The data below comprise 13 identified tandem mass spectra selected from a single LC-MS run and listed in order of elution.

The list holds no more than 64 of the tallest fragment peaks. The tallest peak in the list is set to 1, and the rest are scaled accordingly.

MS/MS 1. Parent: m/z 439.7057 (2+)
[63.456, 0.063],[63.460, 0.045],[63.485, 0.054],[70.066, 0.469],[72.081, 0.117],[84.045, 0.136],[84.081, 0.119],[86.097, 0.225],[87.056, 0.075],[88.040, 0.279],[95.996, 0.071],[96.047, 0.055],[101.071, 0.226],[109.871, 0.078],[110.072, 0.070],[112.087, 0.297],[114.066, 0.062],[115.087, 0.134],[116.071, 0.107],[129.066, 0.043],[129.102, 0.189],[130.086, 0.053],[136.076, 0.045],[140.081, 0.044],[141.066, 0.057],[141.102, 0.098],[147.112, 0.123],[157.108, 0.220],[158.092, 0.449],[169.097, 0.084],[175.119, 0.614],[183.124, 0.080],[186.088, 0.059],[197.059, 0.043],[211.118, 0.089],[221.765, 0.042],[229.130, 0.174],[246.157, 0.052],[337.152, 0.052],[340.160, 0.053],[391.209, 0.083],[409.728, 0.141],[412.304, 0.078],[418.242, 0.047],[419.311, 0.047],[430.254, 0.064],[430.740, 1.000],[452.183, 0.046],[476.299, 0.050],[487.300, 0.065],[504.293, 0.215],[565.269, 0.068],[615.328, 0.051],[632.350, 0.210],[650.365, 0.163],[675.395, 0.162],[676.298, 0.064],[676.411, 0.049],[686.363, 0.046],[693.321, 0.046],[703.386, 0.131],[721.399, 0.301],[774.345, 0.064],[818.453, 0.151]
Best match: NAQLDCSK
Assignment confidence: good
Competing matches: none
Calculated mass: 877.3964 Da
Bonds covered: 5 of 7
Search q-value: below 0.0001
Peak labels:
  84.045 immonium Q-NH3
  84.081 immonium K-NH3
  86.097 immonium L/I
  87.056 a1
  88.040 immonium D
  101.071 immonium Q
  129.102 y1-H2O
  130.086 y1-NH3
  147.112 y1
  158.092 a2
  186.088 b2
  337.152 y3
  452.183 y4
  565.269 y5
  676.298 y6-NH3
  693.321 y6

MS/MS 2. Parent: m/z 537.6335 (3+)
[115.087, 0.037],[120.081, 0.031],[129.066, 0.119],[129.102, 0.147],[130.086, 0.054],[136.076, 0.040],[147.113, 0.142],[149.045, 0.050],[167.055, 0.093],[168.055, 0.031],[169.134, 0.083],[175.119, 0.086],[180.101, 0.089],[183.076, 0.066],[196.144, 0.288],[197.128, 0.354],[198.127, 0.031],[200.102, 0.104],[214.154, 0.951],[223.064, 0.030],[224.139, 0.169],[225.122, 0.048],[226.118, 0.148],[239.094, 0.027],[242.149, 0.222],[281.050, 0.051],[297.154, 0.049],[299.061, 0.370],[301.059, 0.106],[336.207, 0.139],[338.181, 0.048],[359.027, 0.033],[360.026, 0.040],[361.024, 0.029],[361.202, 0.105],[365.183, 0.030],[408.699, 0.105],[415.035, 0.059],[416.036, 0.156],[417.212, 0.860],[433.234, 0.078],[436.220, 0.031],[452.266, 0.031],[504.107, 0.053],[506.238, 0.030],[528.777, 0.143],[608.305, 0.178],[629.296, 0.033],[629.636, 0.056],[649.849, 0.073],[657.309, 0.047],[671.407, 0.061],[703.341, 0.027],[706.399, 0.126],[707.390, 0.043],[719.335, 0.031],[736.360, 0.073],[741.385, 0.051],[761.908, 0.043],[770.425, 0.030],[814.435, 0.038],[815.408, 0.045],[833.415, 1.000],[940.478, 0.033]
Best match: AQINIREDPKEGIK
Assignment confidence: good
Competing matches: none
Calculated mass: 1609.8788 Da
Bonds covered: 5 of 13
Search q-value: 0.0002
Peak labels:
  129.102 y1-H2O
  130.086 y1-NH3
  147.113 y1
  183.076 b2-NH3
  200.102 b2
  336.207 y6^2
  649.849 y11^2
  671.407 y6
  706.399 y12^2
  761.908 y13-NH3^2
  770.425 y13^2
  940.478 b8

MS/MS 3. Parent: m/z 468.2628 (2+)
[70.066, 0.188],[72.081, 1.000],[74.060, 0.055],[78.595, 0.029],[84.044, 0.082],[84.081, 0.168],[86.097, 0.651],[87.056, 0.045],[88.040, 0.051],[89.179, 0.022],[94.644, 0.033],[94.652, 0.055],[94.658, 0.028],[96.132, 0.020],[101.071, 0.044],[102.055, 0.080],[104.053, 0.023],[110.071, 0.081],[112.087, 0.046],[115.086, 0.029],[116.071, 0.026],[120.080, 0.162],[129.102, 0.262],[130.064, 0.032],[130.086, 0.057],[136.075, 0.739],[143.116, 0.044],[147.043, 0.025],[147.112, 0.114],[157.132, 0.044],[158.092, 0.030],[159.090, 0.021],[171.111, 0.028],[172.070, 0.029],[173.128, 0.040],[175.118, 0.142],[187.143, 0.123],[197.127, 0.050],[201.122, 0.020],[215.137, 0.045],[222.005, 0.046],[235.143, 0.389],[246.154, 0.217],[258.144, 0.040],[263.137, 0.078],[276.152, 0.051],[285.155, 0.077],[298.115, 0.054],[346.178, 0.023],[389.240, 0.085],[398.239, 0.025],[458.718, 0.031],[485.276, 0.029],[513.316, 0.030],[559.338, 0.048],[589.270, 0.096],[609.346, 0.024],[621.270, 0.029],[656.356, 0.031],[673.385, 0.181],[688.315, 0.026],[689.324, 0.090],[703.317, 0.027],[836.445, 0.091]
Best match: VYNGILEK
Assignment confidence: firm
Competing matches: none
Calculated mass: 934.5124 Da
Bonds covered: 6 of 7
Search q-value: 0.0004
Peak labels:
  72.081 immonium V
  84.044 immonium E-H2O
  84.081 immonium K-NH3
  86.097 immonium L/I
  87.056 immonium N
  102.055 immonium E
  129.102 y1-H2O
  130.086 y1-NH3
  136.075 immonium Y
  143.116 internal-GI-CO
  147.112 y1
  171.111 internal-GI
  172.070 internal-NG
  235.143 a2
  258.144 y2-H2O
  263.137 b2
  276.152 y2
  285.155 internal-NGI
  389.240 y3
  398.239 internal-NGIL
  559.338 y5
  656.356 y6-NH3
  673.385 y6
  836.445 y7

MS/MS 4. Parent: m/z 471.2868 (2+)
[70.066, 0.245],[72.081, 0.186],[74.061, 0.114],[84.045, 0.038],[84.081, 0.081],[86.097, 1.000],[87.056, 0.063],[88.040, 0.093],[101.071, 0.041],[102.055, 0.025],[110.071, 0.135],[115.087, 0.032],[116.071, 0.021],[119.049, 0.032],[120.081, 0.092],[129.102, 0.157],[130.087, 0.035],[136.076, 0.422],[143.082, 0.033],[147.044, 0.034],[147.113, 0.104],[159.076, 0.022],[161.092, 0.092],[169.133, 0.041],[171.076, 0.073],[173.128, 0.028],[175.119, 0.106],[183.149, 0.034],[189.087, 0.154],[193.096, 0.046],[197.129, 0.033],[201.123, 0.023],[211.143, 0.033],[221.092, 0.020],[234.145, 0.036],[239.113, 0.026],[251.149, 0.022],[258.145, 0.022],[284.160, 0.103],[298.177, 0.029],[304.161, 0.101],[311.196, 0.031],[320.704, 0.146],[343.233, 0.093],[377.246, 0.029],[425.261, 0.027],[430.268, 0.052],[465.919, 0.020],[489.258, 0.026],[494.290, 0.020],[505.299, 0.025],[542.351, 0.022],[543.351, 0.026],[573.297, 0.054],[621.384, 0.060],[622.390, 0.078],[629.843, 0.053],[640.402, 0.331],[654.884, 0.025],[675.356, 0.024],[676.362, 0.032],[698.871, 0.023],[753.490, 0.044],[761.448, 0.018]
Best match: TSLPLSPVK
Assignment confidence: firm
Competing matches: none
Calculated mass: 940.5593 Da
Bonds covered: 6 of 8
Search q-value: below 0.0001
Peak labels:
  70.066 immonium P
  72.081 immonium V
  74.061 a1
  84.081 immonium K-NH3
  86.097 immonium L/I
  129.102 y1-H2O
  130.087 y1-NH3
  147.113 y1
  161.092 a2
  169.133 internal-PV-CO
  171.076 b2-H2O
  173.128 internal-SL-CO
  183.149 internal-LP-CO
  189.087 b2
  197.129 internal-PV
  201.123 internal-SL
  211.143 internal-LP
  284.160 b3-H2O
  298.177 internal-SLP
  320.704 y6^2
  343.233 y3
  377.246 y7^2
  430.268 y4
  543.351 y5
  622.390 y6-H2O
  640.402 y6
  753.490 y7
Probably co-isolated: RFQGVSLPVHLR, 3+, precursor 470.28. Ions: y1 175.119, y3 425.261, b4 489.258, y5 621.384, b6 675.356

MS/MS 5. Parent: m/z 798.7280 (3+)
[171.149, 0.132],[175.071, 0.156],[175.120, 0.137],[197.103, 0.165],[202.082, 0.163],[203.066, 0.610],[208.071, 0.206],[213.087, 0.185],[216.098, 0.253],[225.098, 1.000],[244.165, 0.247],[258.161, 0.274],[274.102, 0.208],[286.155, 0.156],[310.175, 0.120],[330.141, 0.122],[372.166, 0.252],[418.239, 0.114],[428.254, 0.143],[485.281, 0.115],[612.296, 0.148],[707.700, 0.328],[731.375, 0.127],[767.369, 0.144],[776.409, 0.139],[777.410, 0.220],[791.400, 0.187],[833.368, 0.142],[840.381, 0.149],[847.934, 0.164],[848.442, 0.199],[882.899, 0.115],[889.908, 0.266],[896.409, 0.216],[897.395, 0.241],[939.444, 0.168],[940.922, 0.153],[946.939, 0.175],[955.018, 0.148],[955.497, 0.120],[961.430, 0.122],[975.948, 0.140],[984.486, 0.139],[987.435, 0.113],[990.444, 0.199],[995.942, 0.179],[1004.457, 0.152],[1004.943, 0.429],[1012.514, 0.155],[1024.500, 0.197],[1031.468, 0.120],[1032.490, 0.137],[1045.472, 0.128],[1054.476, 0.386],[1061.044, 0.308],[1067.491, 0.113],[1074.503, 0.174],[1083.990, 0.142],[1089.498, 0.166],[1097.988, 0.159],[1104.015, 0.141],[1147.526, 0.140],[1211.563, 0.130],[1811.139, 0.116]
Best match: SDAPDTLLLEKHADYIASYGSK
Assignment confidence: good
Competing matches: none
Calculated mass: 2393.1751 Da
Bonds covered: 8 of 21
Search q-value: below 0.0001
Peak labels:
  175.071 a2
  203.066 b2
  274.102 b3
  612.296 y6
  707.700 y19^3
  731.375 y20^3
  791.400 y14^2
  847.934 y15^2
  848.442 y15^2 iso1
  1012.514 y18^2
  1061.044 y19^2
  1074.503 y10
  1211.563 y11

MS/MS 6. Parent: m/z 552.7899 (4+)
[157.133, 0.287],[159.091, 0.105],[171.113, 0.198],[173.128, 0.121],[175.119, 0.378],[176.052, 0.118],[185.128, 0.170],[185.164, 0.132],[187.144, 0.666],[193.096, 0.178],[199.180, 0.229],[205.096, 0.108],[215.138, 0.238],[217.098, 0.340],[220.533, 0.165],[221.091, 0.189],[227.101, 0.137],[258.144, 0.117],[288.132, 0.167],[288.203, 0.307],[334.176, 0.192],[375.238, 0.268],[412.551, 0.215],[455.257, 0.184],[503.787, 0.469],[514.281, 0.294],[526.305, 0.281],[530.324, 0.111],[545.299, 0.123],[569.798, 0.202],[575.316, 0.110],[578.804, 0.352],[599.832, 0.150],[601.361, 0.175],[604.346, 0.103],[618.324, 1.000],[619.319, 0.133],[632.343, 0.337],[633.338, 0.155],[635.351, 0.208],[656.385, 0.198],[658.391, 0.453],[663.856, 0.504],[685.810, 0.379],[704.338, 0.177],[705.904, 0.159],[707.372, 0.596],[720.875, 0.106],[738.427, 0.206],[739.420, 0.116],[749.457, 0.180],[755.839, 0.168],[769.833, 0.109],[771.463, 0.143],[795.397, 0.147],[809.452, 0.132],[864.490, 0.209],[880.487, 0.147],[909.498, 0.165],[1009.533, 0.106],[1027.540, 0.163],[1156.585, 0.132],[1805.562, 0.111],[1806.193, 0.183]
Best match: KLFGEGYSGLEYDYRGLIK
Assignment confidence: firm
Competing matches: none
Calculated mass: 2207.1263 Da
Bonds covered: 10 of 18
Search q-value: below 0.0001
Peak labels:
  187.144 y3^2
  258.144 internal-SGL
  375.238 y6^2
  514.281 y8^2
  569.798 y9-H2O^2
  575.316 b5
  578.804 y9^2
  604.346 a6
  632.343 b6
  635.351 y10^2
  663.856 y11^2
  707.372 y12^2
  749.457 y6
  795.397 b7
  864.490 y7
  1009.533 y8-H2O
  1027.540 y8
  1156.585 y9

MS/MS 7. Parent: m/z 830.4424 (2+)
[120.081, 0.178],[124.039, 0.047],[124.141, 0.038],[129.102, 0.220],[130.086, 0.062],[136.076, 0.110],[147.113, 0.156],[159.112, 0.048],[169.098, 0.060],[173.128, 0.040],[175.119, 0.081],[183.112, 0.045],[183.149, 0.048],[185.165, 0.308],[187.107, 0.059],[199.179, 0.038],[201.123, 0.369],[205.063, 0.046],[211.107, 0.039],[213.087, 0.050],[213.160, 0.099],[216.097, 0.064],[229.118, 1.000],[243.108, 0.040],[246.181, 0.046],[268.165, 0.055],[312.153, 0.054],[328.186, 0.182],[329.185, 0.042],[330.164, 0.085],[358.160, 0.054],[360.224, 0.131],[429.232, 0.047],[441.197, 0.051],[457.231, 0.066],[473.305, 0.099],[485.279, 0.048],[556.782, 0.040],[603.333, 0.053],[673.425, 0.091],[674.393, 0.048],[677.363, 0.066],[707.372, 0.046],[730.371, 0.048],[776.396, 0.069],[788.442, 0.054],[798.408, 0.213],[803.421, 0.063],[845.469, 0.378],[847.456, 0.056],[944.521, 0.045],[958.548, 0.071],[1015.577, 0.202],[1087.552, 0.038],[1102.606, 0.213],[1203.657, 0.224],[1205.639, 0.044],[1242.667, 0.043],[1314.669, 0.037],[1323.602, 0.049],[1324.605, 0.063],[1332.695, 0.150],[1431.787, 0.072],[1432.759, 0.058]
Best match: VEVETSGIGDSLLNVK
Assignment confidence: firm
Competing matches: none
Calculated mass: 1658.8727 Da
Bonds covered: 13 of 15
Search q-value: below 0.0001
Peak labels:
  129.102 y1-H2O
  130.086 y1-NH3
  147.113 y1
  201.123 a2
  211.107 b2-H2O
  229.118 b2
  246.181 y2
  312.153 internal-VET-H2O
  328.186 b3
  330.164 internal-VET
  358.160 internal-EVE
  360.224 y3
  429.232 a4
  457.231 b4
  473.305 y4
  673.425 y6
  707.372 y14-H2O^2
  788.442 y7
  845.469 y8
  958.548 y9
  1015.577 y10
  1102.606 y11
  1203.657 y12
  1314.669 y13-H2O
  1332.695 y13
  1431.787 y14

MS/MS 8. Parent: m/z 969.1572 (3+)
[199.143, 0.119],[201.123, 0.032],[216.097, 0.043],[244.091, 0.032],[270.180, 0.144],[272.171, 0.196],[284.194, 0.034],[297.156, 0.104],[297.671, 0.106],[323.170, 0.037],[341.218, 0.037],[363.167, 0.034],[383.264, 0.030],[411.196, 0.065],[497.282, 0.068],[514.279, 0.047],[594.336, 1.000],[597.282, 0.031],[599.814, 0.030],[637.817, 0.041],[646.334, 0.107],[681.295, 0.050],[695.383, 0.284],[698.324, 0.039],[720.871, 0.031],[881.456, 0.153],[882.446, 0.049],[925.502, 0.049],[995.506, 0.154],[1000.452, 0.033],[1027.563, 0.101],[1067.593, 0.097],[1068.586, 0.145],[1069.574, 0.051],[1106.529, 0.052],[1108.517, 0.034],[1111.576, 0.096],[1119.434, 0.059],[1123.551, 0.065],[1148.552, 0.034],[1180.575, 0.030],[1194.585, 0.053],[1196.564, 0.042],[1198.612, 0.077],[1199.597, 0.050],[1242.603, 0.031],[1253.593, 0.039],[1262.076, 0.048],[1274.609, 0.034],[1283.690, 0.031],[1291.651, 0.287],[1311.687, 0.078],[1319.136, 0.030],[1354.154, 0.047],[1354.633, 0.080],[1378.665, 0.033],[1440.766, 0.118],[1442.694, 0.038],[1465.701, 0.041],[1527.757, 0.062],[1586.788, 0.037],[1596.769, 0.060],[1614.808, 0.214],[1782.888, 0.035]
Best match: VVALAEGREWSLESSPAQNWTPPQPR
Assignment confidence: firm
Competing matches: none
Calculated mass: 2904.4519 Da
Bonds covered: 18 of 25
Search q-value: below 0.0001
Peak labels:
  199.143 b2
  201.123 internal-SL
  270.180 b3
  272.171 y2
  284.194 internal-VAL
  297.156 internal-PAQ
  297.671 y5^2
  323.170 internal-PPQ
  383.264 b4
  411.196 internal-PAQN
  497.282 y4
  594.336 y5
  599.814 b11^2
  637.817 y11-NH3^2
  646.334 y11^2
  695.383 y6
  698.324 internal-PAQNWT
  720.871 b13^2
  881.456 y7
  925.502 b9
  995.506 y8
  1106.529 y9-NH3
  1111.576 b10
  1123.551 y9
  1194.585 y10
  1196.564 b22-NH3^2
  1198.612 b11
  1253.593 y22-NH3^2
  1274.609 y11-NH3
  1291.651 y11
  1311.687 b12
  1354.154 y24^2
  1378.665 y12
  1440.766 b13
  1465.701 y13
  1527.757 b14
  1614.808 b15
  1782.888 b17

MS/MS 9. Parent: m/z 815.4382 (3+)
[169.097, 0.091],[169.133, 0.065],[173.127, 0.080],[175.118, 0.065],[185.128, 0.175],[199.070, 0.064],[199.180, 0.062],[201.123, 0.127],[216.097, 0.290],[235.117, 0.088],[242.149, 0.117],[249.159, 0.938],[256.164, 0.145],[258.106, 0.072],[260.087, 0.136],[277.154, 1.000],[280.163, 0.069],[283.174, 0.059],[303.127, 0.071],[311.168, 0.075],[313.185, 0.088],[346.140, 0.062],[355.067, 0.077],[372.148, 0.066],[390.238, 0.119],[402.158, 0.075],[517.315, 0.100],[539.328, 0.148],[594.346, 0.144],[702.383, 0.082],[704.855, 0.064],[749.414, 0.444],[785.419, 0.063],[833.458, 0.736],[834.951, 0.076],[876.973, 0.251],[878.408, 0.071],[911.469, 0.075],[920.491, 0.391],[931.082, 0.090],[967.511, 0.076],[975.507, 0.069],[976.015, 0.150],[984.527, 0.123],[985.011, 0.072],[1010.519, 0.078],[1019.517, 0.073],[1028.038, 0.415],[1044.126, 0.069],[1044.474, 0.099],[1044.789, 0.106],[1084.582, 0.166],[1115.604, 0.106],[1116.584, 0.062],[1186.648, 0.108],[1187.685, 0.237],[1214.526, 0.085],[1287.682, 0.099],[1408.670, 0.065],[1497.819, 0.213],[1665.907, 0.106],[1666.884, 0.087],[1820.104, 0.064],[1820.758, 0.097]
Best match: YLLSQSSPAPLTAAEEELRQIK
Assignment confidence: good
Competing matches: none
Calculated mass: 2443.2959 Da
Bonds covered: 10 of 21
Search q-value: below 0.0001
Peak labels:
  169.097 internal-PA
  173.127 internal-LS-CO
  201.123 internal-LS
  216.097 internal-SQ
  242.149 internal-QI
  249.159 a2
  277.154 b2
  303.127 internal-SQS
  390.238 b3
  749.414 y13^2
  833.458 y15^2
  876.973 y16^2
  920.491 y17^2
  975.507 y18-H2O^2
  976.015 y18-NH3^2
  984.527 y18^2
  1019.517 y19-NH3^2
  1028.038 y19^2
  1084.582 y20^2
  1115.604 y9
  1186.648 y10
  1287.682 y11
  1497.819 y13
  1665.907 y15

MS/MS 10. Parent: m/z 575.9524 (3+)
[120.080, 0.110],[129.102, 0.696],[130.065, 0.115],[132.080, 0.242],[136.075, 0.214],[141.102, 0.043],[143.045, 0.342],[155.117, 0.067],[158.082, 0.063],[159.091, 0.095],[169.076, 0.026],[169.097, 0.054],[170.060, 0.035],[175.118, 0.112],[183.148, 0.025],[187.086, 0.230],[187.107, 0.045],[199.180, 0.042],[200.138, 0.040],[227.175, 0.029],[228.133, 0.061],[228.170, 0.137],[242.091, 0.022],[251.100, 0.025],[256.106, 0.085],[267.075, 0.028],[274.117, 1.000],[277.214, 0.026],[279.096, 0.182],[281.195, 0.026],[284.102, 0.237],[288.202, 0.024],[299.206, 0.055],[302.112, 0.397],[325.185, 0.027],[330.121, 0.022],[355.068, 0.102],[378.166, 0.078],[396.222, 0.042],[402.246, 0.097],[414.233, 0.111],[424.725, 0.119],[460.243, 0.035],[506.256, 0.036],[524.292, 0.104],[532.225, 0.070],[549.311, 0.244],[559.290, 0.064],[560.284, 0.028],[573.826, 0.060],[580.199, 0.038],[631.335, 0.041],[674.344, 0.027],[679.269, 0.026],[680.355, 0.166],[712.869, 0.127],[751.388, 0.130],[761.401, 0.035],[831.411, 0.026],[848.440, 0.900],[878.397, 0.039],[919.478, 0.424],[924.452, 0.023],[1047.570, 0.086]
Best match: DWYDVKAPAMFNIR
Assignment confidence: firm
Competing matches: none
Calculated mass: 1724.8345 Da
Bonds covered: 12 of 13
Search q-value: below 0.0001
Peak labels:
  120.080 immonium F
  136.075 immonium Y
  141.102 internal-AP-CO
  159.091 immonium W
  169.097 internal-AP
  175.118 y1
  200.138 internal-KA
  228.133 internal-NI
  228.170 internal-VK
  251.100 internal-YD-CO
  274.117 a2
  279.096 internal-YD
  284.102 b2-H2O
  288.202 y2
  299.206 internal-VKA
  302.112 b2
  378.166 internal-YDV
  402.246 y3
  414.233 internal-DVKA
  424.725 y7^2
  460.243 y8^2
  506.256 internal-YDVK
  524.292 y9^2
  549.311 y4
  573.826 y10^2
  580.199 b4
  631.335 y11^2
  679.269 b5
  680.355 y5
  712.869 y12^2
  751.388 y6
  831.411 y7-NH3
  848.440 y7
  878.397 b7
  919.478 y8
  1047.570 y9

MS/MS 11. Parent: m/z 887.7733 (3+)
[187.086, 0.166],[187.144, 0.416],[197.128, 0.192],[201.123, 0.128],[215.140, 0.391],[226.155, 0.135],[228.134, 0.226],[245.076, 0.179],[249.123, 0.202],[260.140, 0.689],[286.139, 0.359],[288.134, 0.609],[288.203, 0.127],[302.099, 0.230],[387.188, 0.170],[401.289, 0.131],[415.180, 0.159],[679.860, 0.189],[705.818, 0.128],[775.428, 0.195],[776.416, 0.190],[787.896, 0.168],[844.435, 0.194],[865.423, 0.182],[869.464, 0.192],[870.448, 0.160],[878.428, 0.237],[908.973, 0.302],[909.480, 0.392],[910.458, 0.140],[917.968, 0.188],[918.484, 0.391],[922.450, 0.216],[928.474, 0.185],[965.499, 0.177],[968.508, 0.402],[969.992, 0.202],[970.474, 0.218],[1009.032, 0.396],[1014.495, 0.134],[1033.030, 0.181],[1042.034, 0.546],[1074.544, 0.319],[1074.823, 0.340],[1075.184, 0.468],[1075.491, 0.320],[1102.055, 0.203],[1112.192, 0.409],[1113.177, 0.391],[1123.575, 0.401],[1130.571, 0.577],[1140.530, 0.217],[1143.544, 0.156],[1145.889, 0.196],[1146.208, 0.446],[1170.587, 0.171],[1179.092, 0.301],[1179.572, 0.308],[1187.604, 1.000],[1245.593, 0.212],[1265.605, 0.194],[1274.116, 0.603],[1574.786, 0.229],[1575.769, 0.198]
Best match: TWNGGESLSLAEVANELDTETLRR
Assignment confidence: good
Competing matches: none
Calculated mass: 2660.3042 Da
Bonds covered: 8 of 23
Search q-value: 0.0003
Peak labels:
  260.140 a2
  288.134 b2
  387.188 internal-GESL
  775.428 y6
  908.973 y16^2
  909.480 y16^2 iso1
  965.499 y17^2
  1009.032 y18^2
  1102.055 y20^2
  1130.571 y21^2
  1179.092 y22-NH3^2
  1187.604 y22^2
  1245.593 b12

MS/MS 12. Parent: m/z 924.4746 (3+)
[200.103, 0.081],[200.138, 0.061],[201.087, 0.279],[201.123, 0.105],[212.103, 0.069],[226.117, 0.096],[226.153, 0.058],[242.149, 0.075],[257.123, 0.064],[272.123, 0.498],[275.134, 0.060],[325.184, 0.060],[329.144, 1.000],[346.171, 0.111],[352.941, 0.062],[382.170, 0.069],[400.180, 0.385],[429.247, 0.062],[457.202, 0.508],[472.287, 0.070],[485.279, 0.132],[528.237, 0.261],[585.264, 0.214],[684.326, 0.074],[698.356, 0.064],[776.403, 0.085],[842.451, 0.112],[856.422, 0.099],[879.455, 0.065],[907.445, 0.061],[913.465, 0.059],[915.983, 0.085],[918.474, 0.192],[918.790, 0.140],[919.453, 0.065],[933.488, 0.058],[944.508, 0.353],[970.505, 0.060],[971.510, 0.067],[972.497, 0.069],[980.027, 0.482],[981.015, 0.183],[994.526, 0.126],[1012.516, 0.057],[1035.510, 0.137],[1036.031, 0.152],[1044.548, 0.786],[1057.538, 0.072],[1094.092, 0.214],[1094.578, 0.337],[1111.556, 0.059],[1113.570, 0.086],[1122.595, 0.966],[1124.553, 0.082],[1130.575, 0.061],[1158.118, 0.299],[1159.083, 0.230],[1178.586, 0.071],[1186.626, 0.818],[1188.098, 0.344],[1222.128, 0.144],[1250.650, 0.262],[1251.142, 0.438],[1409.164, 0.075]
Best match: [Acetyl]-SAAGAGAGVEAGFSSEELLSLRFPLHR
Assignment confidence: good
Competing matches: none
Calculated mass: 2770.4038 Da
Bonds covered: 12 of 26
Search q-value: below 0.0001
Peak labels:
  200.103 internal-AAG
  201.087 b2
  201.123 internal-LS
  257.123 internal-AGAG
  272.123 b3
  329.144 b4
  382.170 b5-H2O
  400.180 b5
  457.202 b6
  528.237 b7
  585.264 b8
  684.326 b9
  842.451 y14^2
  915.983 y15^2
  918.474 precursor-H2O^3
  918.790 precursor-NH3^3
  944.508 y16^2
  971.510 y17-NH3^2
  980.027 y17^2
  1036.031 y18-NH3^2
  1044.548 y18^2
  1094.092 y19^2
  1113.570 y20-H2O^2
  1122.595 y20^2
  1158.118 y21^2
  1186.626 y22^2
  1222.128 y23^2
  1250.650 y24^2
  1251.142 y24^2 iso1

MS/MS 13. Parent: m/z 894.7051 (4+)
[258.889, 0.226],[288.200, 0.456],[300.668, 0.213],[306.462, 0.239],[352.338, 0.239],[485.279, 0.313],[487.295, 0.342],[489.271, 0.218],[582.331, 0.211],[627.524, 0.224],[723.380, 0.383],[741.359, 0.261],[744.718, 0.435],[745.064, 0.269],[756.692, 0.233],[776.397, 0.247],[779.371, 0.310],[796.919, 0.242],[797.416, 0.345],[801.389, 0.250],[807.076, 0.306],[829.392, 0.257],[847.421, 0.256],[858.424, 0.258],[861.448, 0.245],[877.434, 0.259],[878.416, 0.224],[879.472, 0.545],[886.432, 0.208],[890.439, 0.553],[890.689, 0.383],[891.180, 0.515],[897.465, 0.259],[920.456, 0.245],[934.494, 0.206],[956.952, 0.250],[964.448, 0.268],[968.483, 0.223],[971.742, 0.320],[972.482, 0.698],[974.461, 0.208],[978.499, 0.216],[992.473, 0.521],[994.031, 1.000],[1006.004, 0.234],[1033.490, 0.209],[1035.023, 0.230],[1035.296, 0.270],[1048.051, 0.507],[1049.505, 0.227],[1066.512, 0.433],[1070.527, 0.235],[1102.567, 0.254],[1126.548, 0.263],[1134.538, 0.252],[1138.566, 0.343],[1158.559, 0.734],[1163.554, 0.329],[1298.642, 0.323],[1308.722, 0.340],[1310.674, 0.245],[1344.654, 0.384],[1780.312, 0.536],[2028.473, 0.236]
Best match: [Acetyl]-AGGAREVLTLQLGHFAGFVGAHWWNQQDAALGR
Assignment confidence: good
Competing matches: none
Calculated mass: 3574.7971 Da
Bonds covered: 12 of 32
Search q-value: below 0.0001
Peak labels:
  487.295 y5
  723.380 b14^2
  741.359 y12^2
  744.718 b22^3
  756.692 y20^3
  796.919 b15^2
  797.416 b15^2 iso1
  858.424 y8
  879.472 b9-H2O
  890.439 precursor-NH3^4
  890.689 precursor-NH3^4 iso1
  897.465 b9
  934.494 b18^2
  956.952 y17^2
  972.482 y9
  992.473 y18^2
  1048.051 b21^2
  1134.538 y20^2
  1158.559 y10
  1308.722 b13
  1344.654 y11

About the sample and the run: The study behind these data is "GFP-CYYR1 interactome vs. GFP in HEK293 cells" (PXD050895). The specimen is from Homo sapiens. Conditions of this sample: strain: HEK293; material: cell lysate; extract: GFP-Trap affinity pull-down. Proteolysis: trypsin. Fragmentation: HCD; instrument: Q Exactive HF-X.